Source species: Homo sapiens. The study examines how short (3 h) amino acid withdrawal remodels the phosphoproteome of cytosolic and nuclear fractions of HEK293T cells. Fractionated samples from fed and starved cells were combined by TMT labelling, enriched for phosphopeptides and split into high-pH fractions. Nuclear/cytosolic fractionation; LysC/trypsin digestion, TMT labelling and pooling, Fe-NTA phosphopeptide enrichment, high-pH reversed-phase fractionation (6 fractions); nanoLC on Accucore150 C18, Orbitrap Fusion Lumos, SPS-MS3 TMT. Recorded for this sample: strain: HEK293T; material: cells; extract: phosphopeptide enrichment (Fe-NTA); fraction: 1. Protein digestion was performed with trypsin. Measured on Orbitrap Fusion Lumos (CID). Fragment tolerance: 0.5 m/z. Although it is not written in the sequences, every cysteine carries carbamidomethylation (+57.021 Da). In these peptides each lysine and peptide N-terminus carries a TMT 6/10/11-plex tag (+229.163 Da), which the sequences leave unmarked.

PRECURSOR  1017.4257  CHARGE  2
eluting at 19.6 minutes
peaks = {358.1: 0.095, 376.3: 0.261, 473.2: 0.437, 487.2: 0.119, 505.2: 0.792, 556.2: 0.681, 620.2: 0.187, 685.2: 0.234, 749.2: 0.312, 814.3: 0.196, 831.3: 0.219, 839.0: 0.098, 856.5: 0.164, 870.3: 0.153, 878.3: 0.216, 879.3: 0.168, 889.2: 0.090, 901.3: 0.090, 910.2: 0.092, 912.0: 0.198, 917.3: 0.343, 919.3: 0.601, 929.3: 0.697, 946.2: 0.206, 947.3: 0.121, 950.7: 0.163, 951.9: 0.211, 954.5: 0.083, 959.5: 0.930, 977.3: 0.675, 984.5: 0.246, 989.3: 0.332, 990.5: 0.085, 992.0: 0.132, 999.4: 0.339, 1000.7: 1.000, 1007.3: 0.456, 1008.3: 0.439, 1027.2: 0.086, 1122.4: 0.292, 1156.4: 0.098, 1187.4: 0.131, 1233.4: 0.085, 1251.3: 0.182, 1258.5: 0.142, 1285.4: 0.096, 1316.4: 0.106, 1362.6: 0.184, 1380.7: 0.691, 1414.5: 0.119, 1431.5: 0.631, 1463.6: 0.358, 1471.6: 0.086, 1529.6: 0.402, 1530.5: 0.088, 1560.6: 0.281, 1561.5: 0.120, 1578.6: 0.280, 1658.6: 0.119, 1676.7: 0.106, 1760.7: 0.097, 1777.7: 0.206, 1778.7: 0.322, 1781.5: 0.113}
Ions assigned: 358.1 b1; 376.3 y1; 473.2 b2; 487.2 y2-18; 505.2 y2; 556.2 b3-98; 620.2 y3; 685.2 b4-98; 749.2 y4; 814.3 b5-98; 839.0 y11^2; 878.3 y5; 929.3 b6-98; 1007.3 y6; 1027.2 b6; 1122.4 y7; 1156.4 b7; 1187.4 b8-98; 1233.4 y8-18; 1251.3 y8; 1285.4 b8; 1316.4 b9-98; 1380.7 y9; 1414.5 b9; 1431.5 b10-98; 1463.6 y10-98; 1529.6 b10; 1530.5 b10 iso1; 1560.6 b11-98; 1578.6 y11-98; 1658.6 b11; 1676.7 y11
Best candidate: QDT(+79.97)EEDEEEDEK
Certainty: 0.99
Also possible: -
Modified residues: phosphorylation on T3
Calculated mass: 2032.8404 Da
Mass error: -1.7 ppm
Bonds covered: 11 of 11
Source protein: Nuclear migration protein nudC (NUDC, Q9Y266)
Residues: 143-154
Species: Homo sapiens